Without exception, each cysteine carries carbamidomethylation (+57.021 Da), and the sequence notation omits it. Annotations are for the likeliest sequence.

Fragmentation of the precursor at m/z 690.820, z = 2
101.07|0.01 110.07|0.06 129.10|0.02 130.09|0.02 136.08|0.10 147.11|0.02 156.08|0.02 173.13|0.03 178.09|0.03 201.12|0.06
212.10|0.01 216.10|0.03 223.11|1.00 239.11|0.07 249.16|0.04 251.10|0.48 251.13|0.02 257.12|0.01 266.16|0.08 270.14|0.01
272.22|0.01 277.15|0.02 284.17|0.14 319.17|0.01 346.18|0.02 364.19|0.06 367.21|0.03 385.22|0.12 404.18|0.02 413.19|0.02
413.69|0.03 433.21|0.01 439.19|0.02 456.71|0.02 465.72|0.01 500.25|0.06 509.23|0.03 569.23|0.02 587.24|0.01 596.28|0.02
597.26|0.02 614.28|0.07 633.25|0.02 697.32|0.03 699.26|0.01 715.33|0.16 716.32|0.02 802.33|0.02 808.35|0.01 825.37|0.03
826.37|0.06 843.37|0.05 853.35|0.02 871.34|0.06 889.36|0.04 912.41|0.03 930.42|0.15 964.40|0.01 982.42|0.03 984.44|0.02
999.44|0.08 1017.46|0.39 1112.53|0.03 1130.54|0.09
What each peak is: 223.11 a2 | 251.10 b2 | 1017.46 y9 | 715.33 y6 | 930.42 y8 | 284.17 y2 | 385.22 y3 | 136.08 immonium Y | 1130.54 y10 | 999.44 y9-18 | 266.16 y2-18 | 614.28 y5 | 239.11 internal TH | 110.07 immonium H | 364.19 b3 | 201.12 internal IS | 826.37 y7-17 | 500.25 y4 | 249.16 internal YI-28 | 413.69 y7-17^2+ | 509.23 y9^2+ | 912.41 y8-18 | 173.13 internal IS-28 | 1112.53 y10-18 | 825.37 y7-18 | 216.10 internal SQ | 697.32 y6-18 | 367.21 y3-18 | 147.11 y1 | 404.18 internal SSQT | 596.28 y5-18 | 597.26 y5-17 | 129.10 y1-18 | 456.71 y8-18^2+ | 413.19 y7-18^2+ | 346.18 b3-18 | 130.09 y1-17 | 277.15 internal YI | 433.21 b4-18 | 101.07 immonium Q
Proposed peptide: SYISSQTNDTHK (99%)
Elemental formula: C57H89N17O23; Bond coverage: 9 of 11

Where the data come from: Sample conditions: run type: standard. Fragmentation | HCD. These are synthetic peptides, not a digest.